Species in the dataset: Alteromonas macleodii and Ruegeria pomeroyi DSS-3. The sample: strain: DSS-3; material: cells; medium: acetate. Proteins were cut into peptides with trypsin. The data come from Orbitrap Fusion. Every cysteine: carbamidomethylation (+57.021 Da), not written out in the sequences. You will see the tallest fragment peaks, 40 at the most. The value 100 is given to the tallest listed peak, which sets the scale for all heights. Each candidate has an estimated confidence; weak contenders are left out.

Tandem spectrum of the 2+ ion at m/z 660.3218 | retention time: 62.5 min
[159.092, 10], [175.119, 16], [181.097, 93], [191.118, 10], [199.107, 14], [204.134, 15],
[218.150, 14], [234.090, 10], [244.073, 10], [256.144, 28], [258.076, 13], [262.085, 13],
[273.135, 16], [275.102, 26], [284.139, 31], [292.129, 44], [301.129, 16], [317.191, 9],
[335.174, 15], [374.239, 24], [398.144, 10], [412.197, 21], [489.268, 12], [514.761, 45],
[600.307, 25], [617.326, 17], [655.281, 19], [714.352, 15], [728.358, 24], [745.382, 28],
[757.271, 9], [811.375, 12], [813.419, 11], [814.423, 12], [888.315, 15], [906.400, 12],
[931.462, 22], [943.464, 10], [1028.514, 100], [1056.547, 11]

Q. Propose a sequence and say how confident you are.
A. {"YQPWQQDGVAK": "99%"}

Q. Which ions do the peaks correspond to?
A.
mz,ion
218.150,y2+
374.239,y4+
489.268,y5+
617.326,y6+
745.382,y7+
931.462,y8+
1028.514,y9+
514.761,y9++
292.129,b2+
728.358,y7-NH3+
275.102,b2-NH3+
256.144,int PW-CO
284.139,int PW
412.197,int QPW
655.281,int PWQQD
159.092,imm. W
Probable second peptide in the scan: CTLEVNPADAAR (2+, m/z 658.82): y1+ 175.119, b2+ 262.085, y3+ 317.191, y6+ 600.307, y7+ 714.352, y8+ 813.419